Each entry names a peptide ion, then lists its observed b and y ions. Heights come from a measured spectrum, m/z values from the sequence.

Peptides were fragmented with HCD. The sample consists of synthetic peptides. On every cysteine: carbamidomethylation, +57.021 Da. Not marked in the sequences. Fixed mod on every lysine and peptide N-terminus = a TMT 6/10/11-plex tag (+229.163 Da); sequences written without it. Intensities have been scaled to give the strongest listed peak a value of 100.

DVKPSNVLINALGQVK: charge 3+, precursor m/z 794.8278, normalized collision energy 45
345.197: 25.0 (b1) | 376.276: 36.0 (y1) | 401.265: 14.0 (b3^2+) | 444.266: 11.0 (b2) | 449.792: 2.0 (b4^2+) |
475.344: 19.0 (y2) | 493.308: 11.0 (b5^2+) | 536.340: 38.0 (y8^2+) | 550.329: 100.0 (b6^2+) | 599.863: 42.0 (b7^2+) |
603.403: 5.0 (y3) | 642.416: 9.0 (y10^2+) | 656.405: 25.0 (b8^2+) | 660.424: 23.0 (y4) | 712.948: 4.0 (b9^2+) |
769.969: 5.0 (b10^2+) | 773.508: 12.0 (y5) | 801.523: 12.0 (b3) | 844.545: 4.0 (y6) | 958.588: 5.0 (y7) |
985.608: 1.0 (b5) | 1071.672: 3.0 (y8) | 1099.651: 9.0 (b6) | 1198.720: 3.0 (b7) | 1311.804: 1.0 (b8)

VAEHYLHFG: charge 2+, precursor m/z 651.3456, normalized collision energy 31
223.108: 7.0 (y2) | 329.239: 12.0 (b1) | 333.692: 32.0 (b4^2+) | 360.167: 68.0 (y3) | 400.276: 6.0 (b2) |
415.224: 62.0 (b5^2+) | 471.766: 31.0 (b6^2+) | 473.251: 9.0 (y4) | 529.318: 22.0 (b3) | 540.295: 92.0 (b7^2+) |
613.830: 23.0 (b8^2+) | 666.377: 43.0 (b4) | 773.373: 6.0 (y6) | 829.441: 56.0 (b5) | 942.525: 100.0 (b6)

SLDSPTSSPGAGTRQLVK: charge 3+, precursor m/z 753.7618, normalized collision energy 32
317.202: 9.1 (b1) | 376.276: 18.2 (y1) | 545.313: 72.7 (b3) | 628.388: 18.2 (y10^2+) | 632.345: 18.2 (b4) |
772.399: 9.1 (b14^2+) | 814.470: 18.2 (y14^2+) | 857.986: 100.0 (y15^2+) | 915.500: 9.1 (y16^2+)

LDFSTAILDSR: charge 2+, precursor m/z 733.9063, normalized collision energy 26
175.119: 3.0 (y1) | 262.151: 100.0 (y2) | 343.254: 7.1 (b1) | 377.178: 2.0 (y3) | 458.281: 19.2 (b2) |
490.262: 1.0 (y4) | 605.350: 3.0 (b3) | 674.383: 1.0 (y6) | 692.382: 2.0 (b4) | 775.431: 1.0 (y7) |
793.429: 2.0 (b5) | 862.463: 2.0 (y8) | 864.466: 6.1 (b6) | 977.551: 8.1 (b7) | 1009.531: 14.1 (y9) |
1090.635: 4.0 (b8) | 1124.558: 7.1 (y10) | 1205.661: 67.7 (b9)

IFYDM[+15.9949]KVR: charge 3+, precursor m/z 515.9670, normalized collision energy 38
175.119: 100.0 (y1) | 274.187: 9.1 (y2) | 316.226: 18.2 (y3^2+) | 343.254: 75.8 (b1) | 389.744: 33.3 (y4^2+) |
490.323: 66.7 (b2) | 602.323: 6.1 (y7^2+) | 636.857: 9.1 (b6^2+) | 653.386: 21.2 (b3) | 686.391: 6.1 (b7^2+) |
768.413: 97.0 (b4)

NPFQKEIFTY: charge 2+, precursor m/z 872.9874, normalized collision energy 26
283.129: 2.0 (y2) | 344.213: 43.0 (b1) | 430.197: 2.0 (y3) | 441.266: 1.0 (b2) | 537.329: 7.0 (b5^2+) |
588.334: 4.0 (b3) | 601.850: 35.0 (b6^2+) | 658.392: 75.0 (b7^2+) | 701.384: 9.0 (y9^2+) | 716.393: 6.0 (b4) |
731.927: 100.0 (b8^2+) | 782.450: 78.0 (b9^2+) | 1029.582: 7.0 (y6) | 1073.651: 1.0 (b5) | 1157.640: 5.0 (y7) |
1202.693: 3.0 (b6) | 1304.709: 2.0 (y8) | 1315.777: 4.0 (b7) | 1401.762: 44.0 (y9)

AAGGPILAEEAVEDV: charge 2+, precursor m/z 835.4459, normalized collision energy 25
118.086: 8.6 (y1) | 233.113: 11.4 (y2) | 301.207: 2.9 (b1) | 362.156: 20.0 (y3) | 372.244: 5.7 (b2) |
461.224: 11.4 (y4) | 486.287: 5.7 (b4) | 532.261: 8.6 (y5) | 661.304: 5.7 (y6) | 696.424: 74.3 (b6) |
809.508: 100.0 (b7) | 880.545: 88.6 (b8) | 1009.588: 40.0 (b9) | 1138.631: 34.3 (b10) | 1209.668: 45.7 (b11) |
1308.736: 31.4 (b12)

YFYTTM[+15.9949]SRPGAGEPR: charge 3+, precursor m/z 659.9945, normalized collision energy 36
175.119: 17.0 (y1) | 272.172: 100.0 (y2) | 342.177: 4.0 (y7^2+) | 393.234: 10.0 (b1) | 420.228: 3.0 (y8^2+) |
458.236: 2.0 (y4) | 463.744: 3.0 (y9^2+) | 529.273: 1.0 (y5) | 540.302: 9.0 (b2) | 586.294: 4.0 (y6) |
648.318: 3.0 (b8^2+) | 683.347: 25.0 (y7) | 703.365: 8.0 (b3) | 789.385: 2.0 (b12^2+) | 793.375: 2.0 (y14^2+) |
804.413: 7.0 (b4) | 853.906: 15.0 (b13^2+) | 905.461: 5.0 (b5)

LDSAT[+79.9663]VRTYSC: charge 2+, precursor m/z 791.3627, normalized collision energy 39
179.048: 28.0 (y1) | 266.081: 29.0 (y2) | 343.254: 37.0 (b1) | 429.144: 5.0 (y3) | 458.281: 100.0 (b2) |
526.771: 50.0 (b7^2+) | 545.313: 20.0 (b3) | 577.294: 6.0 (b8^2+) | 616.350: 38.0 (b4) | 797.364: 60.0 (b5) |
896.433: 30.0 (b6) | 1124.444: 11.0 (y9)

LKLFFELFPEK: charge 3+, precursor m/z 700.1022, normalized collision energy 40
301.689: 16.0 (y3^2+) | 343.254: 9.0 (b1) | 350.760: 14.0 (b2^2+) | 375.223: 1.0 (y4^2+) | 376.276: 38.0 (y1) |
407.302: 22.0 (b3^2+) | 480.836: 41.0 (b4^2+) | 505.318: 21.0 (y2) | 554.370: 29.0 (b5^2+) | 602.371: 91.0 (y3) |
618.891: 100.0 (b6^2+) | 675.433: 20.0 (b7^2+) | 748.968: 3.0 (b8^2+) | 749.440: 26.0 (y4) | 813.596: 8.0 (b3) |
862.524: 8.0 (y5) | 878.526: 2.0 (y10^2+) | 960.665: 8.0 (b4) | 991.566: 4.0 (y6) | 1107.733: 7.0 (b5) |
1138.635: 4.0 (y7) | 1236.776: 18.0 (b6) | 1285.703: 2.0 (y8) | 1349.860: 5.0 (b7) | 1496.928: 1.0 (b8)

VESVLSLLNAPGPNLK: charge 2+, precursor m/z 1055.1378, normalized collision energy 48
329.239: 41.0 (b1) | 376.276: 40.0 (y1) | 458.281: 77.0 (b2) | 489.360: 19.0 (y2) | 545.313: 100.0 (b3) |
603.403: 6.0 (y3) | 644.382: 65.0 (b4) | 700.456: 15.0 (y4) | 757.466: 58.0 (b5) | 826.501: 31.0 (y14^2+) |
844.498: 45.0 (b6) | 854.530: 28.0 (y6) | 957.582: 5.0 (b7)

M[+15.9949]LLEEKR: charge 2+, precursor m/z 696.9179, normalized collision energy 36
175.119: 48.0 (y1) | 377.206: 16.0 (b1) | 452.277: 3.0 (y5^2+) | 490.290: 9.0 (b2) | 508.819: 15.0 (y6^2+) |
532.377: 100.0 (y2) | 609.862: 7.0 (b6^2+) | 661.419: 35.0 (y3) | 732.416: 7.0 (b4) | 790.462: 18.0 (y4) |
861.459: 13.0 (b5) | 903.546: 24.0 (y5) | 1016.630: 48.0 (y6) | 1218.717: 11.0 (b6)

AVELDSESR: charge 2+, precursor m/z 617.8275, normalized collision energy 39
175.119: 35.0 (y1) | 262.151: 100.0 (y2) | 301.207: 43.0 (b1) | 391.194: 3.0 (y3) | 400.276: 26.0 (b2) |
478.226: 90.0 (y4) | 529.318: 45.0 (b3) | 593.253: 5.0 (y5) | 642.402: 16.0 (b4) | 706.337: 12.0 (y6) |
757.429: 53.0 (b5) | 835.379: 8.0 (y7) | 844.461: 14.0 (b6) | 934.448: 9.0 (y8) | 973.504: 13.0 (b7)